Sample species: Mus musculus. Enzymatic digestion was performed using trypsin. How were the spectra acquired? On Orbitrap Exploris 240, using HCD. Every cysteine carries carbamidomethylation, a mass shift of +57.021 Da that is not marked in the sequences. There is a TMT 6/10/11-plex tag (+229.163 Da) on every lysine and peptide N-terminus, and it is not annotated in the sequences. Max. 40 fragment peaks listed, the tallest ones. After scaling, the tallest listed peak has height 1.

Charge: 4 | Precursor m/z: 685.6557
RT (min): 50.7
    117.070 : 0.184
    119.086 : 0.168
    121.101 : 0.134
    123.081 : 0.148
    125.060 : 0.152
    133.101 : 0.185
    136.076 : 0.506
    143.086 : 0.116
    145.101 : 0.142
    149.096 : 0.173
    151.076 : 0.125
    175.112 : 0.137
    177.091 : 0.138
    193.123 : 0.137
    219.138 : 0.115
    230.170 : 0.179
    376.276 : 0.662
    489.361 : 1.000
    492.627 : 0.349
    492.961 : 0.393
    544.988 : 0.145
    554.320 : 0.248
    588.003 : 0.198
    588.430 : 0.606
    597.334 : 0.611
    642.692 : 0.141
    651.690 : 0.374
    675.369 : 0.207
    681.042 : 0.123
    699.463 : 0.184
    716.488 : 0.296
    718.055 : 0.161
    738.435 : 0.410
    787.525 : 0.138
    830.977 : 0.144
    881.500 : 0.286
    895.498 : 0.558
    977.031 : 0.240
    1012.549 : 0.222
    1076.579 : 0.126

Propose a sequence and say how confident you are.
RELVFKEDGQEYAQVIK, probability 0.99

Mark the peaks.
136.08 is Imm-Y, 230.17 is cleaved tag, 376.28 is y1, 489.36 is y2, 492.63 is b8+++, 492.96 is b8+++ M+1, 554.32 is b10+++, 588.43 is y3, 597.33 is b11+++, 651.69 is b12+++, 675.37 is b13+++, 699.46 is y4-NH3, 716.49 is y4, 718.06 is b14+++, 738.44 is b8++, 787.53 is y5, 830.98 is b10++, 895.50 is b11++, 977.03 is b12++, 1012.55 is b13++, 1076.58 is b14++

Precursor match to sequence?
The deviation from the calculated m/z of 685.6467 is +13.2 ppm.

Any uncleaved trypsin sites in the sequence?
Yes; the enzyme missed 2, after R1 and K6.

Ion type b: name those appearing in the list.
b8, b10, b11, b12, b13 and b14.

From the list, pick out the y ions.
y1, y2, y3, y4 and y5.